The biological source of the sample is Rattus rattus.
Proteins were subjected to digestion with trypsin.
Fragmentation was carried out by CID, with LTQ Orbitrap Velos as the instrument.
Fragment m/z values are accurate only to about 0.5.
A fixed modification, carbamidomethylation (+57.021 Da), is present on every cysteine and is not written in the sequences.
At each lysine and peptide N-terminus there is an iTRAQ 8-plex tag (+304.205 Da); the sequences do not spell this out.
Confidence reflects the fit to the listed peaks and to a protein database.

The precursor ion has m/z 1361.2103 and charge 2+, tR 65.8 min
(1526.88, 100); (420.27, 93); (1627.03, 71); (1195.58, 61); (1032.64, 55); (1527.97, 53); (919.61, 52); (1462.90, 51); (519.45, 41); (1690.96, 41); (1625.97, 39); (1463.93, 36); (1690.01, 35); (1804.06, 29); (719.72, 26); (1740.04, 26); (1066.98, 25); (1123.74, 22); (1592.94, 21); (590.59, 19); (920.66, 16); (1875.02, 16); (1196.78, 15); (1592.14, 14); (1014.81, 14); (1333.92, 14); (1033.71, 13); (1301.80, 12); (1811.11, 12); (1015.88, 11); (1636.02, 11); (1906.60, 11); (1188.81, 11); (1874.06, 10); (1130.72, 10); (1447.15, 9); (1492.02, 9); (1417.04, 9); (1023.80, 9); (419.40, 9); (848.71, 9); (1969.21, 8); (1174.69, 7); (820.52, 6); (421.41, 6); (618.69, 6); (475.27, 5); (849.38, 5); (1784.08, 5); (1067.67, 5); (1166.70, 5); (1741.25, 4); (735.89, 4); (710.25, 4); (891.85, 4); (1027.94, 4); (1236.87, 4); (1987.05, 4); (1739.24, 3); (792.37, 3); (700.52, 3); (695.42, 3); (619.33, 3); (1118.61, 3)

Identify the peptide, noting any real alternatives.
DVVTEAIYPEAVTM(+15.99)FSVNLFR
Est. probability: 0.99

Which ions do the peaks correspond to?
1130.72 = y9, 1526.88 = y13, 1690.01 = y14, 1874.06 = y16, 420.27 = b1, 519.45 = b2, 618.69 = b3, 719.72 = b4, 848.71 = b5, 919.61 = b6, 1032.64 = b7, 1195.58 = b8, 1592.14 = b12, 1987.05 = b15, 1014.81 = b7-H2O, 1969.21 = b15-H2O, 590.59 = a3, 820.52 = a5, 891.85 = a6, 421.41 = b1 13C, 920.66 = b6 13C, 1033.71 = b7 13C, 1527.97 = y13 13C, 1690.96 = y14 13C